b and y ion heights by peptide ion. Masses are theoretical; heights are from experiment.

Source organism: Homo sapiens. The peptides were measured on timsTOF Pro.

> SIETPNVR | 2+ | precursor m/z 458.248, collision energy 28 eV
388.230 93 y3
485.283 77 y4
586.331 100 y5
715.373 72 y6
828.457 34 y7

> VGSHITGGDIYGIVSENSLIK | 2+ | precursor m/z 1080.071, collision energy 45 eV
373.281 65 y3
381.188 47 b4
460.313 57 y4
494.272 51 b5
574.356 47 y5
595.320 63 b6
652.341 43 b7
703.398 25 y6
709.363 55 b8
790.430 75 y7
824.390 100 b9
889.499 46 y8
937.474 58 b10
1002.583 19 y9
1059.604 16 y10
1100.537 79 b11
1157.559 25 b12
1222.668 51 y11
1270.643 14 b13
1335.752 37 y12
1369.711 35 b14
1456.743 18 b15
1507.800 17 y14
1564.822 38 y15
1665.869 34 y16

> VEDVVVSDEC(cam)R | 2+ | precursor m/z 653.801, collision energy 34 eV
229.118 30 b2
335.150 41 y2
344.145 36 b3
443.214 37 b4
464.192 28 y3
542.282 50 b5
579.219 32 y4
641.350 15 b6
666.251 46 y5
765.320 100 y6
864.388 83 y7
963.456 36 y8
1078.483 65 y9
1207.526 35 y10

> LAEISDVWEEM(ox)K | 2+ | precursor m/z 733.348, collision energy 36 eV
294.148 34 y2
314.171 77 b3
423.191 45 y3
514.287 23 b5
552.233 29 y4
629.314 48 b6
738.313 35 y5
837.381 100 y6
952.408 26 y7
1039.440 27 y8
1152.524 11 y9
1281.567 19 y10
1319.582 37 b11

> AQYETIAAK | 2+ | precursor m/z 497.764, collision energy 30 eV
218.150 33 y2
289.187 37 y3
363.166 20 b3
402.271 39 y4
492.209 39 b4
503.319 78 y5
593.257 3 b5
632.361 61 y6
706.341 22 b6
795.425 100 y7
923.483 19 y8

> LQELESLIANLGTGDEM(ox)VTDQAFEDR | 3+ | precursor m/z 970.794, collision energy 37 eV
419.188 59 y3
484.277 51 b4
566.257 13 y4
613.319 54 b5
637.294 48 y5
700.351 61 b6
765.353 32 y6
813.435 18 b7
880.380 54 y7
900.391 72 y16²⁺
926.519 56 b8
957.413 44 y17²⁺
981.427 100 y8
997.556 39 b9
1049.473 40 y19²⁺
1080.496 47 y9
1111.599 47 b10
1224.683 33 b11
1227.531 31 y10
1356.574 14 y11

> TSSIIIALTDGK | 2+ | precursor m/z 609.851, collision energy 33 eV
389.203 35 b4
420.209 38 y4
502.287 56 b5
533.293 28 y5
604.330 100 y6
615.371 48 b6
686.408 43 b7
717.414 54 y7
830.498 65 y8
943.582 31 y9

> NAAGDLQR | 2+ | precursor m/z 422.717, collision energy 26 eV
257.124 14 b3
303.178 10 y2
416.262 69 y3
531.289 16 y4
542.257 6 b6
588.310 100 y5
659.347 68 y6
730.384 27 y7

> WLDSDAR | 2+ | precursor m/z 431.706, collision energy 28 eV
246.156 61 y2
361.183 50 y3
448.215 33 y4
563.242 84 y5
617.257 32 b5
676.326 100 y6

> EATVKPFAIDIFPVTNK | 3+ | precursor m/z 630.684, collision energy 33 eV
302.135 19 b3
362.203 36 y3
461.272 28 y4
558.325 100 y5
559.316 35 y10²⁺
626.351 49 b6
681.377 35 y12²⁺
705.393 36 y6
745.424 17 y13²⁺
773.419 23 b7
818.477 33 y7
844.456 19 b8
845.482 24 y15²⁺
872.469 12 b16²⁺
933.504 24 y8
957.540 15 b9
1046.588 16 y9
1072.567 31 b10
1185.651 10 b11

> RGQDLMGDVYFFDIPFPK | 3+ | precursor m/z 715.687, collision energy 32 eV
244.166 100 y2
457.215 82 b4
488.287 76 y4
505.771 39 y8²⁺
568.264 57 b10²⁺
570.299 48 b5
601.371 47 y5
641.798 91 b11²⁺
701.340 17 b6
716.398 70 y6
758.361 59 b7
772.846 96 b13²⁺
863.466 37 y7
873.388 54 b8
972.457 58 b9
1010.535 35 y8
1135.520 61 b10
1173.598 29 y9

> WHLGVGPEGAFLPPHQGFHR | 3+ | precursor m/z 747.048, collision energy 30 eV
439.723 97 y7²⁺
467.233 38 b9²⁺
576.285 52 b11²⁺
747.394 90 b7
781.385 100 y6
878.438 29 y7